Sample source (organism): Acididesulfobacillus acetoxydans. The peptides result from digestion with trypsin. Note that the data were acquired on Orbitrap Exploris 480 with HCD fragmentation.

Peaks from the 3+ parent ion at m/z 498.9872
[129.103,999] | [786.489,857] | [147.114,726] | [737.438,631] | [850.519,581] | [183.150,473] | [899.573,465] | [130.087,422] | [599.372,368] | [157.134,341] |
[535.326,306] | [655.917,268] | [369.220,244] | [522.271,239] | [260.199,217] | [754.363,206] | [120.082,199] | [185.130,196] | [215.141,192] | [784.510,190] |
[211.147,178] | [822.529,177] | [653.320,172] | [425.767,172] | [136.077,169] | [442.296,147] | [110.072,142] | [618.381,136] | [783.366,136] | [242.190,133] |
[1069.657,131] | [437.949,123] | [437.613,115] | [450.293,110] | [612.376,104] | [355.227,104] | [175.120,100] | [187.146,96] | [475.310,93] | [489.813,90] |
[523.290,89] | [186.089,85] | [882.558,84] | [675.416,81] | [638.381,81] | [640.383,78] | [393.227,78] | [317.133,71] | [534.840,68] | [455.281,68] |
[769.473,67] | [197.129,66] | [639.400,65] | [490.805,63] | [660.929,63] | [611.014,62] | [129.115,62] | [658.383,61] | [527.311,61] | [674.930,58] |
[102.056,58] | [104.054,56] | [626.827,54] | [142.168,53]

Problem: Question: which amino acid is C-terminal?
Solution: Lysine (K)

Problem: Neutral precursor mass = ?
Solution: It is 1493.940 Da, since (m/z − 1.00728) × 3 gives that value.

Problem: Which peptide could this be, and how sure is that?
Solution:
* ALLKADVSLRPALK | near certain

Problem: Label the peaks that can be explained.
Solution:
mz,ion
129.10,y1-18
129.12,R immonium
130.09,y1-17
147.11,y1
157.13,a2
185.13,b2
242.19,y2-18
260.20,y2
437.61,y12^3
437.95,y12^3 M+1
442.30,y8^2
475.31,y13^3
490.81,y9-18^2
535.33,y10^2
599.37,y11^2
612.38,b6
618.38,b12^2
655.92,y12^2
674.93,b13^2
784.51,y7